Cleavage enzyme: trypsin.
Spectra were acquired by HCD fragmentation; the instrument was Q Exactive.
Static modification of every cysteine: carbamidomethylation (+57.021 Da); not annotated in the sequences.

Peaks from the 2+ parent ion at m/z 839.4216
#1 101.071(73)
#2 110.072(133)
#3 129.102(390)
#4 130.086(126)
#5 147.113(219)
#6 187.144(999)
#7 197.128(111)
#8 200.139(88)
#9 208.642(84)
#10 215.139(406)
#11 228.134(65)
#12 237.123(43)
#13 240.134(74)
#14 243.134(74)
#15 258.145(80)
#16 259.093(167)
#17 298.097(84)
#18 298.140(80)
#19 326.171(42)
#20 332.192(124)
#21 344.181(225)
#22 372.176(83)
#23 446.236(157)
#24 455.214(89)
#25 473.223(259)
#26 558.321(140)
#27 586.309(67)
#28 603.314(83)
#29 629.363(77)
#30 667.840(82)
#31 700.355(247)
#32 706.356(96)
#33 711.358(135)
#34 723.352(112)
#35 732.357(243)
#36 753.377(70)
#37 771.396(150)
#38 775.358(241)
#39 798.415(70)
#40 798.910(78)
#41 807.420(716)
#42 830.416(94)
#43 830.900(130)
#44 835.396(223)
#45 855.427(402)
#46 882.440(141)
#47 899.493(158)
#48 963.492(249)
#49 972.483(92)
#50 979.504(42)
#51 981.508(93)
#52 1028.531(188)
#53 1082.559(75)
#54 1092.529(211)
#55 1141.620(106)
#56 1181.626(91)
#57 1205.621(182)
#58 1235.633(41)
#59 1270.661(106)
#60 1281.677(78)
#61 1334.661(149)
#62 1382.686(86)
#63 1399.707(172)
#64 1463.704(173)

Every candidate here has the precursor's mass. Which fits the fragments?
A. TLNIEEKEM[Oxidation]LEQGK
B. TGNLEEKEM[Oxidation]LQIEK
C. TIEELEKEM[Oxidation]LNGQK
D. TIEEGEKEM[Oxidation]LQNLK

Candidate C. Matched b and y ions per candidate: 6 for A, 1 for B, 18 for C and 11 for D.

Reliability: very strong, 99%
Identified fragments: 101.07 = immonium Q; 129.10 = y1-H2O+; 130.09 = y1-NH3+; 147.11 = y1+; 187.14 = a2+; 197.13 = b2-H2O+; 215.14 = b2+; 243.13 = int IE; 258.15 = y2-NH3+; 259.09 = int EE; 326.17 = b3-H2O+; 332.19 = y3+; 344.18 = b3+; 372.18 = int IEE; 446.24 = y4+; 455.21 = b4-H2O+; 473.22 = b4+; 586.31 = b5+; 603.31 = y10++; 667.84 = y11++; 700.36 = y12-CH4SO++; 706.36 = y6+; 723.35 = y12-H2O++; 732.36 = y12++; 771.40 = y7-CH4SO+; 807.42 = p-CH4SO++; 830.42 = p-H2O++; 830.90 = p-NH3++; 835.40 = y7+; 899.49 = y8-CH4SO+; 963.49 = y8+; 972.48 = b8+; 1028.53 = y9-CH4SO+; 1092.53 = y9+; 1141.62 = y10-CH4SO+; 1205.62 = y10+; 1270.66 = y11-CH4SO+; 1334.66 = y11+; 1399.71 = y12-CH4SO+; 1463.70 = y12+
Looks chimeric with: NILDRQDPPSVVVTSHQAPGEKK, 3+, precursor 839.11. Ions: 228.13 = b2+; 558.32 = y5+; 629.36 = y6+; 855.43 = b7+; 981.51 = y9+; 1082.56 = y10+; 1181.63 = y11+; 1235.63 = b11+